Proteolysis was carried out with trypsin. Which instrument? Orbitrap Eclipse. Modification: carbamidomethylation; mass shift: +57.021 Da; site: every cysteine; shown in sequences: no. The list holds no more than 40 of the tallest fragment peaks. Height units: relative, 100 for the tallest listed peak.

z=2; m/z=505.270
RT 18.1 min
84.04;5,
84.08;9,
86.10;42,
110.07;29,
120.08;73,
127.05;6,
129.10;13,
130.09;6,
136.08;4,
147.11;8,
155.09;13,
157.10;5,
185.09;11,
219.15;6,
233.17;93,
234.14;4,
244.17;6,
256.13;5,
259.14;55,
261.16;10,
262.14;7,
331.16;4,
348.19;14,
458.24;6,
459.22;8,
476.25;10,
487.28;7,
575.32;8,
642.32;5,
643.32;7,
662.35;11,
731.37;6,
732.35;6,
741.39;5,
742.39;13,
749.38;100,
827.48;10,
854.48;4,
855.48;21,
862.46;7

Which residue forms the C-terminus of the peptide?
K (lysine).

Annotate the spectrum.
{"y1": 147.11, "y2": 234.14, "y4": 476.25, "y5": 575.32, "y7": 749.38, "y8": 862.46, "b2": 261.16, "b3": 348.19, "b6": 662.35, "y1-H2O": 129.10, "y1-NH3": 130.09, "y3-NH3": 331.16, "y4-H2O": 458.24, "y4-NH3": 459.22, "y7-H2O": 731.37, "y7-NH3": 732.35, "a2": 233.17, "immonium Q-NH3": 84.04, "immonium K-NH3": 84.08, "immonium L/I": 86.10, "immonium F": 120.08}

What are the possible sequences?
1) FISSVQNSK	99%

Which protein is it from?
Protein TRIGALACTOSYLDIACYLGLYCEROL 4, chloroplastic (KIW84_014172, A0A9D5BMH1, Pisum sativum), residues 100 to 108.

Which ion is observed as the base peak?
The signal at m/z 749.38 corresponds to y7, namely the last 7 residues (SSVQNSK), charge 1+.

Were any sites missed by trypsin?
No site was missed.